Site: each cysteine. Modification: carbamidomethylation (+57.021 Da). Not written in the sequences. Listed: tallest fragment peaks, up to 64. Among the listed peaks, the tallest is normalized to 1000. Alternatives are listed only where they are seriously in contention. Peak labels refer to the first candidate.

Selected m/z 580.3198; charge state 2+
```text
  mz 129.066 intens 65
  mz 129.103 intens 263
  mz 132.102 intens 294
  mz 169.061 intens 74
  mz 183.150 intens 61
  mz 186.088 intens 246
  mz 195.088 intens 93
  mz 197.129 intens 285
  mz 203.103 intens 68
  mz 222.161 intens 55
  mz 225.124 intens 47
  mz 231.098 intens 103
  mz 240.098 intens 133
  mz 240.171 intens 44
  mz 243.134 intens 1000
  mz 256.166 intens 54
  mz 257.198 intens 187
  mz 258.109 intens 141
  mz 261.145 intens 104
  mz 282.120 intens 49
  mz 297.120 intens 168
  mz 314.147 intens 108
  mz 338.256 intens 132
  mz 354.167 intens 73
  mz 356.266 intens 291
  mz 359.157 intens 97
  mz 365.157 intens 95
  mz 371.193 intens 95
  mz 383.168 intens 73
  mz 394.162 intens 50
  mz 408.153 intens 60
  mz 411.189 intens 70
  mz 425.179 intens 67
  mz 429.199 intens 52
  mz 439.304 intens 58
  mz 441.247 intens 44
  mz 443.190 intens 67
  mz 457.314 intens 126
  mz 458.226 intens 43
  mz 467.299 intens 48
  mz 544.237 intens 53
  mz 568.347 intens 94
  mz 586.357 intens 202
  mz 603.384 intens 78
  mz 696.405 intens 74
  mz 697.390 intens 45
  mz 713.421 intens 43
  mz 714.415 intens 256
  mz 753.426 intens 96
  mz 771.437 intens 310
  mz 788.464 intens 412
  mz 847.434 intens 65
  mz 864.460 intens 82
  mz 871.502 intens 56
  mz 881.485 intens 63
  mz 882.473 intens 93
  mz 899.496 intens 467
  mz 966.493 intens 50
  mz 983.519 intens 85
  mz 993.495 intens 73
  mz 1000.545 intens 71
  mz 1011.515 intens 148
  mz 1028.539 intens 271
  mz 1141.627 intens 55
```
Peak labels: y1 +L at 132.102; y2 +E at 261.145; b2 +KK at 257.198; b3 +V at 356.266; b4 +T at 457.314; b5 +E at 586.357; b6 +Q at 714.415; b7 +G at 771.437; b8 +Q at 899.496; b9 +E at 1028.539; y2-H2O at 243.134; y3-H2O at 371.193; y4-NH3 at 429.199; b2-NH3 at 240.171; b3-H2O at 338.256; b4-H2O at 439.304; b5-H2O at 568.347; b6-H2O at 696.405; b6-NH3 at 697.390; b7-H2O at 753.426; b8-H2O at 881.485; b8-NH3 at 882.473; b8-H2O++ at 441.247; b9-NH3 at 1011.515; a8 at 871.502; a9 at 1000.545; int QG at 186.088; int TE-CO at 203.103; int TE at 231.098; int EQ-H2O at 240.098; int EQ at 258.109; int QGQ at 314.147; int TEQ at 359.157; int EQGQ at 443.190; int VTEQ at 458.226
Proposed peptide: KKVTEQGQEL 0.99
Calculated mass: 1158.6245 Da
Precursor mass error: +0.5 ppm
Share of listed intensity explained: 67%
Protein: 14-3-3-like protein 1 (par-5, P41932)
Residues: 29-38
Measured neutral mass: 1158.625 Da
Cleavage: one end was not made by the enzyme
Order not fixed by the main ion series: none

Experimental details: This one is from Caenorhabditis elegans. Recorded for this sample: strain: syp-4::ha(ie29); gfp::cosa-1(meIs8); genotype: HA-tagged SYP-4, GFP-tagged COSA-1; material: meiotic nuclei from germline; time: young adult (48 hours after L1); medium: peptone-enriched nematode growth medium with E. coli OP50; treatment: bait: anti-HA antibody (SYP-4::HA); extract: anti-HA immunoprecipitation, in-gel digestion. Protease: chymotrypsin.